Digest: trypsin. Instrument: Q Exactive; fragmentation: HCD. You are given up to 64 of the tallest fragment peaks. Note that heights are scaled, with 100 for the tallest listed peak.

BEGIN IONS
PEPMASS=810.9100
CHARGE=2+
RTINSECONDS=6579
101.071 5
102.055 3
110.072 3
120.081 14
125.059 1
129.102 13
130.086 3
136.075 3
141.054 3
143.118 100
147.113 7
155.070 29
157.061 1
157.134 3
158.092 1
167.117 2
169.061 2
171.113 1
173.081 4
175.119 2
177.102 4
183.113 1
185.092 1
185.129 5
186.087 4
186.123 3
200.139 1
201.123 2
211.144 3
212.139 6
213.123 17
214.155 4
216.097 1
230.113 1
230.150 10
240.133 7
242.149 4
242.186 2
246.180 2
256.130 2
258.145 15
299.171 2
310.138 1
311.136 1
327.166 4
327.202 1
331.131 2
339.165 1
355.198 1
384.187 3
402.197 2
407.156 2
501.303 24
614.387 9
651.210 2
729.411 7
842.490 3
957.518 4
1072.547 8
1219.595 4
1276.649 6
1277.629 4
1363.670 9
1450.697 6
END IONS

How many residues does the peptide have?
The peptide is 15 residues long.

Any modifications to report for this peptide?
Yes, it carries carbamidomethylation on the N-terminus.

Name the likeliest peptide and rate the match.
- [Carbamidomethyl]-LSSGFDDIDLPSAVK - 85%
- something else - 15%

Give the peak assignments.
120.081 imm. F; 129.102 y1-H2O; 130.086 y1-NH3; 143.118 a1; 147.113 y1; 171.113 b1; 185.092 internal PS; 211.144 internal LP; 230.150 a2; 240.133 b2-H2O; 246.180 y2; 256.130 internal PSA; 258.145 b2; 327.166 b3-H2O; 355.198 internal PSAV; 384.187 b4-H2O; 402.197 b4; 407.156 internal SGFD; 501.303 y5; 614.387 y6; 729.411 y7; 842.490 y8; 957.518 y9; 1072.547 y10; 1276.649 y12; 1363.670 y13; 1450.697 y14

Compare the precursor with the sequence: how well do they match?
The m/z should be 810.9094 in theory, so the error is +0.7 ppm.

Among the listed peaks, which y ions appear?
y1, y2, y5, y6, y7, y8, y9, y10, y12, y13 and y14.